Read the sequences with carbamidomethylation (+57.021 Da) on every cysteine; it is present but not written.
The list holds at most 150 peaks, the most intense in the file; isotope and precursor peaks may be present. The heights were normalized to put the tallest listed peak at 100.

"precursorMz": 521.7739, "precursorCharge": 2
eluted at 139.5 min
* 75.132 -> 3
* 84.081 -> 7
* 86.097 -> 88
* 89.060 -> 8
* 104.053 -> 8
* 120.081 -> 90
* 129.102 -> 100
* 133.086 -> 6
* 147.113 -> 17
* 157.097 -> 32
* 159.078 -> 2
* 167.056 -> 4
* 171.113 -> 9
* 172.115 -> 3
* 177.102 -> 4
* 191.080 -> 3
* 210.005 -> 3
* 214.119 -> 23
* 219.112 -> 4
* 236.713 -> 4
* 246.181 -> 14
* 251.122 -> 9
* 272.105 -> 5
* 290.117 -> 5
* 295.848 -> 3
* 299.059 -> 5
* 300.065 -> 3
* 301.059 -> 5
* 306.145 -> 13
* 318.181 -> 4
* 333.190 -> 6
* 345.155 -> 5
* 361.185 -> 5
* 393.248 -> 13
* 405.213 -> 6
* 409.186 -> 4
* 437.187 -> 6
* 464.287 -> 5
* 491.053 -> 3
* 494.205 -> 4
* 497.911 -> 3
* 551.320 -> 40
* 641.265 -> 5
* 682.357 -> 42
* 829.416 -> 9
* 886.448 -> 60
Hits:
1) (carb)-LGFMSAFVK [fairly high, 85%]
Mods: carbamylation on the N-terminus | Theoretical neutral mass: 1041.5317 Da | Mass error: +1.4 ppm | Explained intensity: 87% | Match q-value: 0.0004 | From protein: Dihydrolipoyllysine-residue succinyltransferase component of 2-oxoglutarate dehydrogenase complex, mitochondrial (Dlst, Q01205) | Organism: Rattus norvegicus | Order taken from the database: none
Fragment ions:
84.08  immonium K-NH3
86.10  immonium L/I
104.05  immonium M
120.08  immonium F
129.10  a1
147.11  y1
157.10  b1
159.08  internal-SA
214.12  b2
219.11  internal-AF
246.18  y2
272.11  internal-MSA-H2O
290.12  internal-MSA
306.15  internal-SAF
318.18  internal-AFV
333.19  a3
361.19  b3
393.25  y3
405.21  internal-SAFV
437.19  internal-FMSA
464.29  y4
551.32  y5
682.36  y6
829.42  y7
886.45  y8

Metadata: The biological source of the sample is Rattus norvegicus. The enzyme used for digestion was trypsin. Note that the instrument was Q Exactive.